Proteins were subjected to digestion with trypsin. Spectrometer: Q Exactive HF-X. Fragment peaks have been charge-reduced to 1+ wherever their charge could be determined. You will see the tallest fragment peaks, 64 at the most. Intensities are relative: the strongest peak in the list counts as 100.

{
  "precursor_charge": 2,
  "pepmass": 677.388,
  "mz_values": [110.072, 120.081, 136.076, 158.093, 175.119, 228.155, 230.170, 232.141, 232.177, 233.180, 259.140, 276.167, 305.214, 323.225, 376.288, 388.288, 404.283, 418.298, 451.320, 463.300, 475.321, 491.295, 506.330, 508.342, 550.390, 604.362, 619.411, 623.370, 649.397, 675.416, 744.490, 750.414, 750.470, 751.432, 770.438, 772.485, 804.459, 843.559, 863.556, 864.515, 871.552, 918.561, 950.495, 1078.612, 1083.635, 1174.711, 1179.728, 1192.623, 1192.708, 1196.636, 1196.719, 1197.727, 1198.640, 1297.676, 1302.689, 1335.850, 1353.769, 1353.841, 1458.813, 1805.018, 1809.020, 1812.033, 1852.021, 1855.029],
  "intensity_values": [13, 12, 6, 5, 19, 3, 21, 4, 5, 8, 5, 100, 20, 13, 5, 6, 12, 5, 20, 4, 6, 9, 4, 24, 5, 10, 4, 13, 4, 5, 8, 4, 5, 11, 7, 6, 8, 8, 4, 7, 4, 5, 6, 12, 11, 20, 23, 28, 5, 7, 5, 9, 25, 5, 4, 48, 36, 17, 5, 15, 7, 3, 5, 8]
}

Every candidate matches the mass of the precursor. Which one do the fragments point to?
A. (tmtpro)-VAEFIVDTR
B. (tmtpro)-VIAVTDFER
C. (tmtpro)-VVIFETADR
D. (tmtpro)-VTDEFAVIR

Answer: A

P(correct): 0.99
Assignments: 120.081 -> imm(F), 158.093 -> y1-NH3, 175.119 -> y1, 259.140 -> y2-NH3, 276.167 -> y2, 305.214 -> cleaved tag, 376.288 -> a1, 404.283 -> b1, 475.321 -> b2, 604.362 -> b3, 750.414 -> y6, 751.432 -> b4, 864.515 -> b5, 950.495 -> y8, 1078.612 -> b7, 1353.769 -> parent